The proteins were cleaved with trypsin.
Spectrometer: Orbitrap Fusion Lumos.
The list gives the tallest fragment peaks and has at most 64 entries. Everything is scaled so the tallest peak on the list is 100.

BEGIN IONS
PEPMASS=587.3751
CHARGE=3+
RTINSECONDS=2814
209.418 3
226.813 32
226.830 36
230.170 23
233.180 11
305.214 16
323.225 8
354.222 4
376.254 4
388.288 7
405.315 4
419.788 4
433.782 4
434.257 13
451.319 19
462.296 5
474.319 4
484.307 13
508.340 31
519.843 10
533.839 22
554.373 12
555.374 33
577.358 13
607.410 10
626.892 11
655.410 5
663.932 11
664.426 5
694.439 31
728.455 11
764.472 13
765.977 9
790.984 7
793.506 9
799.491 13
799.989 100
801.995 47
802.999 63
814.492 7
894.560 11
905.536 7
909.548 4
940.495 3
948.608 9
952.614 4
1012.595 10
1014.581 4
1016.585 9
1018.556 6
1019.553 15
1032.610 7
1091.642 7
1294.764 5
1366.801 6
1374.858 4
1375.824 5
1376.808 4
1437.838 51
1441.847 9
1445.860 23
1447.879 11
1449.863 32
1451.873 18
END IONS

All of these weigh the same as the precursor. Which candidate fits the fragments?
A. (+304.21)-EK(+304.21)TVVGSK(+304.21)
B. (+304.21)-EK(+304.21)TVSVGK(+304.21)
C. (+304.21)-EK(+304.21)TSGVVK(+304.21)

B, which is (+304.21)-EK(+304.21)TVSVGK(+304.21).

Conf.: very high, 99%
What each peak is: 305.214 = whole tag | 433.782 = b2^2+ | 434.257 = b1 | 451.319 = y1 | 484.307 = b3^2+ | 508.340 = y2 | 533.839 = b4^2+ | 577.358 = b5^2+ | 607.410 = y3 | 626.892 = b6^2+ | 655.410 = b7^2+ | 663.932 = y7^2+ | 694.439 = y4 | 793.506 = y5 | 894.560 = y6